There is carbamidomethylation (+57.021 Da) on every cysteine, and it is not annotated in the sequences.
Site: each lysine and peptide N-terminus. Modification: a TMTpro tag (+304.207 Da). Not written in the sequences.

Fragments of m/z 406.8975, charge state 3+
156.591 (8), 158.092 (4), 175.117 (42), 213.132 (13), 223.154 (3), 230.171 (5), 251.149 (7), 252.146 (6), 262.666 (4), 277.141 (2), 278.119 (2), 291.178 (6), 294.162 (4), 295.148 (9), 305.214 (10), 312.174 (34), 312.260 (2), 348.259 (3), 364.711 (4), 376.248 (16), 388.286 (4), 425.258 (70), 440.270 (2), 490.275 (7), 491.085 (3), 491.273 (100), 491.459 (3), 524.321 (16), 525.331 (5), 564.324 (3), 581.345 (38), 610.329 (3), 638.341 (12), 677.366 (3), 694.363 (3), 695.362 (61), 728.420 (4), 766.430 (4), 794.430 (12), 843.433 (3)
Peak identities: {"y1": 175.117, "y2": 312.174, "y2^2+": 156.591, "y3": 425.258, "y3^2+": 213.132, "y4": 524.321, "y4^2+": 262.666, "y5": 581.345, "y5^2+": 291.178, "y6": 728.420, "y6^2+": 364.711, "b2": 491.273, "b3": 638.341, "b4": 695.362, "b5": 794.430, "y1-NH3": 158.092, "y2-H2O": 294.162, "y2-NH3": 295.148, "y5-NH3": 564.324, "a5": 766.430, "internal IH-CO": 223.154, "internal IH": 251.149}
First choice: GEFGVIHR
Estimated confidence: 0.40
Alternative assignments: GEFGIVHR (confidence 0.30)

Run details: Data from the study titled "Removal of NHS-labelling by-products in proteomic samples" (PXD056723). The study covers Homo sapiens and Bos taurus. The digestion used trypsin. Data were collected with HCD fragmentation on Orbitrap Ascend.